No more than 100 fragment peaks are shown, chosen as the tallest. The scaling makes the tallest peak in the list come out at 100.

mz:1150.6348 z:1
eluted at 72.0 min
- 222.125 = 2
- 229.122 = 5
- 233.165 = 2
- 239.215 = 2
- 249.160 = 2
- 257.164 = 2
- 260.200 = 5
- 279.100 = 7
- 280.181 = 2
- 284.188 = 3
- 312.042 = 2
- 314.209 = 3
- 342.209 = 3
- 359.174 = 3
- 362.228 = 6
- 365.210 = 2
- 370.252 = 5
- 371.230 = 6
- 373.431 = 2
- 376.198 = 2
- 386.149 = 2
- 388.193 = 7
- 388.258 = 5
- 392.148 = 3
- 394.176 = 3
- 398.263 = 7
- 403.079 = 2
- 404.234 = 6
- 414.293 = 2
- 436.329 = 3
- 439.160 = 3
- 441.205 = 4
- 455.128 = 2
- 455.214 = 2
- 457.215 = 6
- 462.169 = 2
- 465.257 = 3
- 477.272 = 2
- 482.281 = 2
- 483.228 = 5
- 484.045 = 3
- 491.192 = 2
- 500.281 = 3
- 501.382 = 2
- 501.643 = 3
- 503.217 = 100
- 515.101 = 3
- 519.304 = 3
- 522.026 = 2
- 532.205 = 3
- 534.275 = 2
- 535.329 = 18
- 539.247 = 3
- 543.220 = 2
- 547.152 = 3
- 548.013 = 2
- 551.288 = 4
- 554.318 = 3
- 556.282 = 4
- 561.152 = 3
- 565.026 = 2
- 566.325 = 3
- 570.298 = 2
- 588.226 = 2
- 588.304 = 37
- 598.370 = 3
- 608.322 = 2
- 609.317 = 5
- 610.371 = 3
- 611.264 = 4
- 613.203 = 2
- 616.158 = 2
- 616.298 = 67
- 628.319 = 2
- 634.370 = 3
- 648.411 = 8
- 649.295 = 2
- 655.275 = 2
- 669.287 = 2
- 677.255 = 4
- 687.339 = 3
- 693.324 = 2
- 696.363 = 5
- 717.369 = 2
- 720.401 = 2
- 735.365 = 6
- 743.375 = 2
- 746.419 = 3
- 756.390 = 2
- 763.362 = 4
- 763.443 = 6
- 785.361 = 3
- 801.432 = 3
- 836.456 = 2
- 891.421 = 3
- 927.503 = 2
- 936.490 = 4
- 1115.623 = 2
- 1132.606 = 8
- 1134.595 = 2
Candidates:
* [Gln->pyro-Glu]-QIYDIFQKL (near certain)
Modified residues: cyclisation to pyroglutamate on the N-terminus | Molecular formula: C56H83N11O15 | Theoretical neutral mass: 1149.6070 Da | Precursor error: +17.8 ppm | Matched intensity: 57% | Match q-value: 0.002 | Taxon: Homo sapiens | Measured neutral mass: 1149.628 Da
Marked peaks:
503.22 → b4
616.30 → b5
588.30 → a5
535.33 → y4
1132.61 → prec-H2O
648.41 → y5
279.10 → int(YD)
388.19 → b3
404.23 → int(FQK)
763.44 → y6
229.12 → int(DI)
388.26 → y3
260.20 → y2
370.25 → y3-H2O
763.36 → b6
891.42 → b7
539.25 → int(YDIF)
746.42 → y6-NH3
257.16 → int(QK)

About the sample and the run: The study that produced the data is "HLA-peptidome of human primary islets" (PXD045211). The sample material stems from Homo sapiens. Sample conditions: material: pancreatic islets; clinical group: non-diabetic donor; treatment: none (untreated); extract: HLA class I-bound peptides (W6/32 immunoprecipitation). The peptides were not produced by a protease digestion step. The measurements were made on timsTOF SCP.